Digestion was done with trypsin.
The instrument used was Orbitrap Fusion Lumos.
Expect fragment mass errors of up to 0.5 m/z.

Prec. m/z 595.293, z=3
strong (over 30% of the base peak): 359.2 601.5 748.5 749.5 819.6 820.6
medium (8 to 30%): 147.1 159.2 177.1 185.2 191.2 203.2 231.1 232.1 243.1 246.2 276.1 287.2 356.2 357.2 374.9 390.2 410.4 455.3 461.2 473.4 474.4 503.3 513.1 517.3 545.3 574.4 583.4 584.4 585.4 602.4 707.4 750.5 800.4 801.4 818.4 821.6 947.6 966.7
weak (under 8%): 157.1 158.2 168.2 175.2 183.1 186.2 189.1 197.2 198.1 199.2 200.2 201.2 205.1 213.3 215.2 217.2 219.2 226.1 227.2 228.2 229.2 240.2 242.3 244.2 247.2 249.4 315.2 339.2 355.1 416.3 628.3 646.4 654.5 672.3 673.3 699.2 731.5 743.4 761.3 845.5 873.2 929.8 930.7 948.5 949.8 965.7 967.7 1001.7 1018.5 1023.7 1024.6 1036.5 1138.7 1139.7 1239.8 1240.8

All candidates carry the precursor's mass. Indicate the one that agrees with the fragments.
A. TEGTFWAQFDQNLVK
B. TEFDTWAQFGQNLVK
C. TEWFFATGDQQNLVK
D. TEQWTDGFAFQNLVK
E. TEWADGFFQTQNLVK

D

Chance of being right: 0.99
What each peak is: {"147.1": "y1+", "159.2": "Imm-W", "203.2": "a2+", "231.1": "b2+", "246.2": "y2+", "359.2": "b3+", "374.9": "y6++", "410.4": "y7++", "455.3": "y4-H2O+", "473.4": "y4+", "474.4": "y4+ M+1", "517.3": "a4+", "545.3": "b4+", "583.4": "y5-H2O+ or b10-H2O++", "584.4": "y5-NH3+", "585.4": "y5-NH3+ M+1", "601.5": "y5+", "628.3": "b5-H2O+", "646.4": "b5+", "731.5": "y6-NH3+", "743.4": "b6-H2O+", "748.5": "y6+", "749.5": "y6+ M+1", "761.3": "b6+", "800.4": "b7-H2O+", "801.4": "b7-H2O+ M+1", "818.4": "b7+", "819.6": "y7+ or b14++", "966.7": "y8+", "967.7": "y8+ M+1", "1018.5": "b9-H2O+", "1023.7": "y9+", "1024.6": "y9+ M+1", "1036.5": "b9+", "1138.7": "y10+", "1139.7": "y10+ M+1", "1239.8": "y11+", "1240.8": "y11+ M+1"}